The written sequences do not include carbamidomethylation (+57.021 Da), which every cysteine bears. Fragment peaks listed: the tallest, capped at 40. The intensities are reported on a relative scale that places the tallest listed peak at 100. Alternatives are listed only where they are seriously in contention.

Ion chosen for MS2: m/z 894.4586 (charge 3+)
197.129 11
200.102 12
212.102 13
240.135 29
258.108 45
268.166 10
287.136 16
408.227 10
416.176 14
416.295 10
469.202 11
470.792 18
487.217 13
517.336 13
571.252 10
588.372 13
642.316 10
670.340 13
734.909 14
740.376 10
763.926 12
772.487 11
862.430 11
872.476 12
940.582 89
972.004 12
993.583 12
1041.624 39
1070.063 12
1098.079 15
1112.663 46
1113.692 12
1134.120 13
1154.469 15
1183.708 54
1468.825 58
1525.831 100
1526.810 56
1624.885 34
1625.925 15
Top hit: SAQEAGPVSTEVGPGMAATPAALALKEK (prob. 90%)
Elemental formula: C115H193N31O40S
Calculated mass: 2680.3742 Da
Intensity explained: 72%
Bonds covered: 13 of 27
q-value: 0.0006
Protein match: glutamate--tRNA ligase (DPMN_099583, A0A9D4LF73)
Measured neutral mass: 2680.354 Da
Peaks accounted for:
1525.831  y16
940.582  y9
1468.825  y15
1183.708  y12
1112.663  y11
258.108  int. QE
1041.624  y10
1624.885  y17
240.135  int. PAA
470.792  y9^2+
287.136  b3
1098.079  y23^2+
416.176  b4
734.909  y15^2+
487.217  b5
588.372  y5
212.102  int. GPG
517.336  y4
200.102  int. AQ
469.202  b5-18
197.129  int. PV
772.487  y7

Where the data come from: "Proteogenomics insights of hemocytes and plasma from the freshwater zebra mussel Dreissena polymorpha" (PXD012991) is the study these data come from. In terms of species, the sample is from Dreissena polymorpha. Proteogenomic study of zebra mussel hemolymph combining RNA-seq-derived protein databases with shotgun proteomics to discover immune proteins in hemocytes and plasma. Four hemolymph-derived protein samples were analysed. The protein sample was treated with trypsin for digestion. Data acquired on Q Exactive.